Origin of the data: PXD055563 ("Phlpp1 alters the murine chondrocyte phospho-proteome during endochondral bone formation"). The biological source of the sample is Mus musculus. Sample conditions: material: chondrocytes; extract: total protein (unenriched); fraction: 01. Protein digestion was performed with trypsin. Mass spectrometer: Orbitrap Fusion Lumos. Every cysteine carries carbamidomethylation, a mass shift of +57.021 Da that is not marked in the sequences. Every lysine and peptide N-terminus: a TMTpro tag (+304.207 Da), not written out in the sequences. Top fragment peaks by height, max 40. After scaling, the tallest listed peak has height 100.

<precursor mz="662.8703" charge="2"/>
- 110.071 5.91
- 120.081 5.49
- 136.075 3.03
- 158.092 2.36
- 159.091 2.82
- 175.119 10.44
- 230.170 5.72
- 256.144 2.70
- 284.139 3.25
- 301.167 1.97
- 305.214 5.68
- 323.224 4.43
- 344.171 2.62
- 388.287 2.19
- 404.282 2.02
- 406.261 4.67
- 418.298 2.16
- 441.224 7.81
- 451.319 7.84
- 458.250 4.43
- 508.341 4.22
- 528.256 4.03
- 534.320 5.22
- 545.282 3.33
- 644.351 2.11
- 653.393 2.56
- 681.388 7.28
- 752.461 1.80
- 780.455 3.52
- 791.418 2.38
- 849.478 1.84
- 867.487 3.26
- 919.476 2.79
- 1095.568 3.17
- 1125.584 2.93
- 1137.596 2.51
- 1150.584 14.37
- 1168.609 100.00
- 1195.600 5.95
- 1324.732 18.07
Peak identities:
- 175.12: y1 +R
- 458.25: y3 +PW
- 545.28: y4 +S
- 644.35: y5 +V
- 791.42: y6 +F
- 919.48: y7 +Q
- 406.26: b1 +T
- 534.32: b2 +Q
- 681.39: b3 +F
- 780.46: b4 +V
- 867.49: b5 +S
- 158.09: y1-17
- 344.17: y2-17
- 441.22: y3-17
- 528.26: y4-17
- 849.48: b5-18
- 653.39: a3
- 752.46: a4
- 1324.73: precursor
- 120.08: imm F
- 159.09: imm W
- 305.21: tag ion
Best candidate: TQFVSPWR, probability 99%
Modifications: only the fixed ones | Calculated mass: 1323.7260 Da | Explained intensity: 37% | Precursor neutral mass: 1323.726 Da | Order not fixed by the main ion series: P6-W7